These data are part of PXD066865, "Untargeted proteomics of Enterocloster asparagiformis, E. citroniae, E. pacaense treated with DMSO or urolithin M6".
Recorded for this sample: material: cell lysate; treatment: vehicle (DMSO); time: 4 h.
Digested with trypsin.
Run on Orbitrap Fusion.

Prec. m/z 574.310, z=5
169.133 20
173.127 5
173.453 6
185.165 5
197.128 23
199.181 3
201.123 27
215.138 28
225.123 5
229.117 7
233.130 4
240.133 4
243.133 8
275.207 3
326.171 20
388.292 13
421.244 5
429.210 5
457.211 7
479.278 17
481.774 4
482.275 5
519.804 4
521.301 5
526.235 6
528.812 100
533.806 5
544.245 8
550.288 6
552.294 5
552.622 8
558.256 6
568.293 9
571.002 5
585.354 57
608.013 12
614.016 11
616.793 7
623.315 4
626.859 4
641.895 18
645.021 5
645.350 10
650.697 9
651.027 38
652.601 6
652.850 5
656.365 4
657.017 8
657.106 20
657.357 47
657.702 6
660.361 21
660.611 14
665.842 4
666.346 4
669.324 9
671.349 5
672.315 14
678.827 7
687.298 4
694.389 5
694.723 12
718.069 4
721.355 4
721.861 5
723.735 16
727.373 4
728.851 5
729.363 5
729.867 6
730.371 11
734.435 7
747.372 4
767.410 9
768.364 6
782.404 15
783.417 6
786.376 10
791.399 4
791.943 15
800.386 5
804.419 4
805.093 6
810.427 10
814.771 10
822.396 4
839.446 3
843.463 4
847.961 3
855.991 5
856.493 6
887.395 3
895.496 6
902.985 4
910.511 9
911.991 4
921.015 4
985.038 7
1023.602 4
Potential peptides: {"ELPVEMSIEEKDGQIIVSRPNDLKK": 0.99}
Modifications: none
Formula: C124H211N33O42S
Calculated mass: 2866.5110 Da
Intensity explained: 52%
From protein: Large ribosomal subunit protein uL6 (rplF, C0CVH2)
Position in protein: 31-55
Species: [Clostridium] asparagiforme
Neutral mass: 2866.514 Da
Residues the ladder does not order: E1-L2, G13-Q14, S18-D22
Ions assigned: internal PV-28 = 169.133; internal SI-28 = 173.127; internal PV = 197.128; internal SI = 201.123; a2 = 215.138; b2-18 = 225.123; internal VE = 229.117; b2 = 243.133; y2 = 275.207; internal PVE = 326.171; y3 = 388.292; b4-18 = 421.244; internal KDGQ = 429.210; internal PVEM = 457.211; y8^2 = 479.278; y9-18^2 = 519.804; y9^2 = 528.812; internal PVEMS = 544.245; b5-18 = 550.288; b5 = 568.293; y15^3 = 571.002; y10^2 = 585.354; y16^3 = 614.016; y11^2 = 641.895; y18^3 = 694.723; y19^3 = 723.735; y13^2 = 734.435; y20^3 = 767.410; b7-18 = 768.364; b7 = 786.376; y14^2 = 791.943; y21^3 = 810.427; y22^3 = 843.463; y15^2 = 855.991; y15^2 isotope = 856.493; y16-17^2 = 911.991; y17^2 = 985.038